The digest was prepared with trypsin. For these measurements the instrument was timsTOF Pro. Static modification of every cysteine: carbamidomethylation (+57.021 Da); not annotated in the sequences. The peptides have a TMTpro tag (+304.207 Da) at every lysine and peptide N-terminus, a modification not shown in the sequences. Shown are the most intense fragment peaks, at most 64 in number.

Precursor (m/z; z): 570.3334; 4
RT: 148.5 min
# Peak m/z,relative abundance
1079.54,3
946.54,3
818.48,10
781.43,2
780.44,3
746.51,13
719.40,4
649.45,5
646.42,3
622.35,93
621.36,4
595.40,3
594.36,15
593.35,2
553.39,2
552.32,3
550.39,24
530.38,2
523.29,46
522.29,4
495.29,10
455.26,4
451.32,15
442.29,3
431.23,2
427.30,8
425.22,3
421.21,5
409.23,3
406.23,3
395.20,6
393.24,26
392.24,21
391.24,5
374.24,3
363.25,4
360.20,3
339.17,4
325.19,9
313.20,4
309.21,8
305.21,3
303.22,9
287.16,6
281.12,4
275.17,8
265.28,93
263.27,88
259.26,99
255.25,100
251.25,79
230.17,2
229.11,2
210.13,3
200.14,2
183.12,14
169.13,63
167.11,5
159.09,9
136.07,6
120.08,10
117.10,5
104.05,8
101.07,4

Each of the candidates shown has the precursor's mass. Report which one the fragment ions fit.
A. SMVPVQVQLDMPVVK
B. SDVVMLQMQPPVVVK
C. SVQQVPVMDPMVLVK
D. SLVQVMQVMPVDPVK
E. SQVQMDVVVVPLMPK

Answer: A

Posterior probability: 99%
Peak identities: b3+ (622.35); b2+ (523.29); y2+ (550.39); b1+ (392.24); y1+ (451.32); a3+ (594.36); y4+ (746.51); a2+ (495.29); b5+ (818.48); int PVQ (325.19); Imm-M (104.05); y3+ (649.45); Imm-Q (101.07); b4+ (719.40); int VQVQ (455.26); int PVQVQ (552.32); b6+ (946.54)